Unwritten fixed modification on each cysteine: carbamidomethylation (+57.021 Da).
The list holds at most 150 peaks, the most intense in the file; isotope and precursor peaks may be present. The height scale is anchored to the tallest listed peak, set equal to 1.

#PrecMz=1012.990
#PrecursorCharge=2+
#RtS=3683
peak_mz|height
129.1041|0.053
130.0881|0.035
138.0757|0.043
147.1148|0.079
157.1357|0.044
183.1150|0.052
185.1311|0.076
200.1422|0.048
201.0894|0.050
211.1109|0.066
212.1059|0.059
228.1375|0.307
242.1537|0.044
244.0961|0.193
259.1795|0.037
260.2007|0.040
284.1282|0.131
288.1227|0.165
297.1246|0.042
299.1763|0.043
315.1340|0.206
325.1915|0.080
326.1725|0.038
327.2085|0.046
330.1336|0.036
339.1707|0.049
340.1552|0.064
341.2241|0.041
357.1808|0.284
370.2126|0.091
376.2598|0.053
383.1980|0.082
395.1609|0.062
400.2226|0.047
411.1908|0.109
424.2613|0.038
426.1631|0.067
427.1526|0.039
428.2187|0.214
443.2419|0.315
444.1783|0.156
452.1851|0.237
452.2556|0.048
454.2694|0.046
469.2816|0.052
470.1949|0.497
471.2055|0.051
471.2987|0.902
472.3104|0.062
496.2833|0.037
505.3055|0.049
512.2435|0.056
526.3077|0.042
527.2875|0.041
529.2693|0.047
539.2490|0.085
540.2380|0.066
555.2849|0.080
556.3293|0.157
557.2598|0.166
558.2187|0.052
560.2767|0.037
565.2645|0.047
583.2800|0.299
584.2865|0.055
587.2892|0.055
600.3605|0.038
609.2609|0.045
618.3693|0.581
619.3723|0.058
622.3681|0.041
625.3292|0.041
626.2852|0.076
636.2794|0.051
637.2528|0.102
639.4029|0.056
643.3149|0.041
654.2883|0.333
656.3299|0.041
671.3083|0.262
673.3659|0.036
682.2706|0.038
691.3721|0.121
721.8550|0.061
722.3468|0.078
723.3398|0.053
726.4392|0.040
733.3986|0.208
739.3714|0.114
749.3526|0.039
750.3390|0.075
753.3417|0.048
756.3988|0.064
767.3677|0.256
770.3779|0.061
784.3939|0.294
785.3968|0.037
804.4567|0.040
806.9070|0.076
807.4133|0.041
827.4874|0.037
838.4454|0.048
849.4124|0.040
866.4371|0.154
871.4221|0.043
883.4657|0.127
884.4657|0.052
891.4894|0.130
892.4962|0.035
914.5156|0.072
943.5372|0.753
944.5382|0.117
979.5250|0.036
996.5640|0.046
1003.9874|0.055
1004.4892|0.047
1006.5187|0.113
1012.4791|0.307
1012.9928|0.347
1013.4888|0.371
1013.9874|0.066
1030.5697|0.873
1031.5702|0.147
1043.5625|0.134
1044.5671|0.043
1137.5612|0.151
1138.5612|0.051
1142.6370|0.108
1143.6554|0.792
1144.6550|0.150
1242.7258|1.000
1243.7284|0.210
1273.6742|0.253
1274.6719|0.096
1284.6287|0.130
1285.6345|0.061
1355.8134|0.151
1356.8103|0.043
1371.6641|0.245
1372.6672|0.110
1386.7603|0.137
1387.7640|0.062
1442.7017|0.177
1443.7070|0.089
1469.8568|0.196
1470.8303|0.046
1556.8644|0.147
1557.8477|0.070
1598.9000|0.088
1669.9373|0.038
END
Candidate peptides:
1. (-17.03)-QATEGLASFMDSLGEETKK (prob. 0.99)
Modified residues: cyclisation to pyroglutamate on the N-terminus
Chemical formula: C86H137N21O33S
Calculated monoisotopic mass: 2023.9408 Da
Bonds covered: 14 of 18
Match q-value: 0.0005
Peaks accounted for: 129.10 is y1-H2O; 130.09 is y1-NH3; 147.11 is y1; 284.13 is b3; 376.26 is y3; 395.16 is b4-H2O; 452.19 is b5-H2O; 470.19 is b5; 505.31 is y4; 555.28 is a6; 560.28 is y10-H2O^2; 565.26 is b6-H2O; 583.28 is b6; 584.29 is b6+i; 673.37 is y6-H2O; 691.37 is y6; 721.86 is y13^2; 723.34 is b8-H2O; 804.46 is y7; 806.91 is y15^2; 807.41 is y15^2+i; 891.49 is y8; 892.50 is y8+i; 1003.99 is precursor-H2O^2; 1004.49 is precursor-H2O^2+i; 1006.52 is y9; 1012.99 is precursor^2; 1013.49 is precursor^2+i; 1013.99 is precursor^2+2i; 1137.56 is y10; 1138.56 is y10+i; 1284.63 is y11; 1285.63 is y11+i; 1371.66 is y12; 1372.67 is y12+i; 1442.70 is y13; 1443.71 is y13+i
Probable second peptide in the scan: LNEAENIVLSPIDFPNLK, 2+, precursor 1013.56. Ions: 228.14 is b2; 260.20 is y2; 357.18 is b3; 428.22 is b4; 471.30 is y4; 557.26 is b5; 618.37 is y5; 671.31 is b6; 733.40 is y6; 784.39 is b7; 883.47 is b8; 943.54 is y8; 1030.57 is y9; 1143.66 is y10; 1242.73 is y11; 1355.81 is y12; 1469.86 is y13; 1598.90 is y14; 1669.94 is y15

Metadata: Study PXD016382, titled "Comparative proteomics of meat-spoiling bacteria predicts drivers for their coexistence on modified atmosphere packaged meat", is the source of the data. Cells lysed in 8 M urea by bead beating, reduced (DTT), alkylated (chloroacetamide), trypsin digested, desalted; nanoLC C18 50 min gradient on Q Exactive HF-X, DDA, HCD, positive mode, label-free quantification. Conditions of this sample: material: bacterial cells; medium: meat simulation medium; time: exponential growth phase. Digestion enzyme: trypsin. Acquisition details: instrument Q Exactive HF-X, fragmentation HCD.